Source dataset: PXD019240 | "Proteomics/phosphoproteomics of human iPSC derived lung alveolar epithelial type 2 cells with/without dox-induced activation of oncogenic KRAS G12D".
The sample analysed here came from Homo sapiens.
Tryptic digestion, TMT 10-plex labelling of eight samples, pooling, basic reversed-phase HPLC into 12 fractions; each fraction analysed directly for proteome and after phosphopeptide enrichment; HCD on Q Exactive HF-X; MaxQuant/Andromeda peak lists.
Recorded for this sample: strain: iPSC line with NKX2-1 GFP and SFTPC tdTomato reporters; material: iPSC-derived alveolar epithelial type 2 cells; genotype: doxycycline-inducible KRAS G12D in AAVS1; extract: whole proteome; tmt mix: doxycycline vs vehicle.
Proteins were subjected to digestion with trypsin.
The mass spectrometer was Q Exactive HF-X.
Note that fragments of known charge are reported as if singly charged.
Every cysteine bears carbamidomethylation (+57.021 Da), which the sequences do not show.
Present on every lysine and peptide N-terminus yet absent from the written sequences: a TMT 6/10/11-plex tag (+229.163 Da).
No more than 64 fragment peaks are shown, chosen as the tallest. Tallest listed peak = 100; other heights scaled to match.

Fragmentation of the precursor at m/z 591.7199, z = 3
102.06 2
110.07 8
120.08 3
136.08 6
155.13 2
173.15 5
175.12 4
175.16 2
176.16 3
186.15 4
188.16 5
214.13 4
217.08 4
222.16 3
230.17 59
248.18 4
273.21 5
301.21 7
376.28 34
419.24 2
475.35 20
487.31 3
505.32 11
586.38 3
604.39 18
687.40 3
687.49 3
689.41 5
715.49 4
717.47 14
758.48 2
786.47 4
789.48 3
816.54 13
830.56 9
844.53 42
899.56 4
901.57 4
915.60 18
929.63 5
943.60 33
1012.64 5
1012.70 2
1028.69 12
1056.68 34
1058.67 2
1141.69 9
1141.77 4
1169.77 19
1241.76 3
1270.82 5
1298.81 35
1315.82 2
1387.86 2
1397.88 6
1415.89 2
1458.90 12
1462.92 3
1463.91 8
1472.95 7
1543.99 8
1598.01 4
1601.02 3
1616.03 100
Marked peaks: 102.06 [Imm-E], 230.17 [whole tag], 273.21 [a(1)], 301.21 [b(1)], 376.28 [y(1)], 475.35 [y(2)], 487.31 [int KE], 586.38 [y(3)-H2O], 604.39 [y(3)], 687.49 [a(3)], 715.49 [b(3)], 717.47 [y(4)], 816.54 [a(4)], 830.56 [y(5)], 844.53 [b(4)], 915.60 [a(5)], 929.63 [y(6)], 943.60 [b(5)], 1028.69 [a(6)], 1056.68 [b(6)], 1058.67 [y(7)], 1141.77 [a(7)], 1169.77 [b(7)], 1270.82 [a(8)], 1298.81 [b(8)], 1397.88 [b(9)], 1472.95 [y(9)]
Best match: AGKEVLLEVK (0.99)
Calculated mass: 1772.1380 Da; Precursor error: -0.1 ppm; Intensity explained: 62%; Cleavages seen: 8 of 9; Precursor neutral mass: 1772.138 Da; Order not shown by the fragments: G2-K3